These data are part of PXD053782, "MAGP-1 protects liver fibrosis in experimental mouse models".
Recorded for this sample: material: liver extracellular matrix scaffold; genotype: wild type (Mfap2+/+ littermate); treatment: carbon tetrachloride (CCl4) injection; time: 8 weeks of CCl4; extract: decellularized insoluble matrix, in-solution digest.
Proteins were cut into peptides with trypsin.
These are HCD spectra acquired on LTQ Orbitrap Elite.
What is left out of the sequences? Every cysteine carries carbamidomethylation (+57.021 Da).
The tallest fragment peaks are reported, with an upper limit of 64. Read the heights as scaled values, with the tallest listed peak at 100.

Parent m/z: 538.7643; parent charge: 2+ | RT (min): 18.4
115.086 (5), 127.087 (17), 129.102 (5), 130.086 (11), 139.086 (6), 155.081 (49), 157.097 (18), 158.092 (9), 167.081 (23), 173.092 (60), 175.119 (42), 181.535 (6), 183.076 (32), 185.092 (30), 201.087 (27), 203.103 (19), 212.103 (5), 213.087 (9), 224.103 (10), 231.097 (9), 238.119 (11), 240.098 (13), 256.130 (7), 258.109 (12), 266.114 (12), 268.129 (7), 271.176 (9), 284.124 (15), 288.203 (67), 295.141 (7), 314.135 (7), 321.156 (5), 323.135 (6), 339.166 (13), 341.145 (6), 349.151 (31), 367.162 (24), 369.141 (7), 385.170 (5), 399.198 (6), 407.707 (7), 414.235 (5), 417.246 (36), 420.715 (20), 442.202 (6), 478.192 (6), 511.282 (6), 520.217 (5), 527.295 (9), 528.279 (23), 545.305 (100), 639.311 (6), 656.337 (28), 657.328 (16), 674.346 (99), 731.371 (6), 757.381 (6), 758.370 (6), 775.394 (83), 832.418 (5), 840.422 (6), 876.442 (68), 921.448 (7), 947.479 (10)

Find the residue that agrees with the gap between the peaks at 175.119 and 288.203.
Measured gap 113.084 versus residue mass 113.084: a match to leucine or isoleucine (L/I).

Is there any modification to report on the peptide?
No, there is none to report.

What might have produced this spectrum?
EATEEQTLR
How sure: 0.98

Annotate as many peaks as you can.
y1 = 175.119, y2 = 288.203, y6 = 775.394, y7 = 876.442, y8 = 947.479, b2 = 201.087, y1-NH3 = 158.092, y2-NH3 = 271.176, y6-H2O = 757.381, y6-NH3 = 758.370, b2-H2O = 183.076, b3-H2O = 284.124, a2 = 173.092

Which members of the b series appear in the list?
b2.